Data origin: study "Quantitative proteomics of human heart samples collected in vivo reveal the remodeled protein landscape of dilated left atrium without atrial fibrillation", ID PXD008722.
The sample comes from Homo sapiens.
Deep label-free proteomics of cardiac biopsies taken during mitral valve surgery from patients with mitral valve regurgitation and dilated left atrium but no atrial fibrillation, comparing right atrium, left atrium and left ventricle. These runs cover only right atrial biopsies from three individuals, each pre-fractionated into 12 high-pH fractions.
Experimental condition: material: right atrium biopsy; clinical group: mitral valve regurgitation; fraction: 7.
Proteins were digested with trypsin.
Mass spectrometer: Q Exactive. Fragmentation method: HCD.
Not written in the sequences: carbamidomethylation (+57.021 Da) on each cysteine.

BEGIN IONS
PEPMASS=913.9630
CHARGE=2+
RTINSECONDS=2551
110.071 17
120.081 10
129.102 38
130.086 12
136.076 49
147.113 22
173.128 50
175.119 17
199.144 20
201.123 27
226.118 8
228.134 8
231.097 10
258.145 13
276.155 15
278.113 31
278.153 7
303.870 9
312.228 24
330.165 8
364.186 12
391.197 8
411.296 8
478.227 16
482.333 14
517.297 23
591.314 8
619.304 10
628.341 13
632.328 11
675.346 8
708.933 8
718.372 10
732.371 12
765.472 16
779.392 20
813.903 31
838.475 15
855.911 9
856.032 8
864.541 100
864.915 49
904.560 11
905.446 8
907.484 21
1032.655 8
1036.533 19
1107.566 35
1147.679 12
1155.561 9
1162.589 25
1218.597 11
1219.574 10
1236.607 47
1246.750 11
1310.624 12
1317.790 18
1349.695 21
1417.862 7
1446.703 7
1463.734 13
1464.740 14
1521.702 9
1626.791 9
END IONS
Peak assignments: 147.113: y1 +K, 276.155: y2 +E, 517.297: y4 +LQ, 632.328: y5 +D, 779.392: y6 +F, 907.484: y7 +K, 1036.533: y8 +E, 1107.566: y9 +A, 1236.607: y10 +E, 1349.695: y11 +L, 675.346: y11(2+), 1463.734: y12 +N, 732.371: y12(2+), 1626.791: y13 +Y, 813.903: y13(2+), 201.123: b2 +SI, 364.186: b3 +Y, 478.227: b4 +N, 591.314: b5 +L, 1310.624: b11, 129.102: y1-H2O, 130.086: y1-NH3, 258.145: y2-H2O, 1218.597: y10-H2O, 1219.574: y10-NH3, 1446.703: y12-NH3, 173.128: a2, 905.446: precursor-NH3(2+), 228.134: internal NL, 278.113: internal YN, 391.197: internal IYN, 120.081: imm(F), 136.076: imm(Y), 1464.740: y12 13C
Candidate: SIYNLEAEKFDLQEK
Match confidence: near certain
Mods: none
Molecular formula: C82H127N19O28
Monoisotopic mass: 1825.9098 Da
Backbone bonds with an ion: 12 of 14
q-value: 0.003
Protein's organism: Homo sapiens
Precursor neutral mass: 1825.911 Da
Specificity: one end was not made by the enzyme
Stretches of unproven order: S1-I2, L12-Q13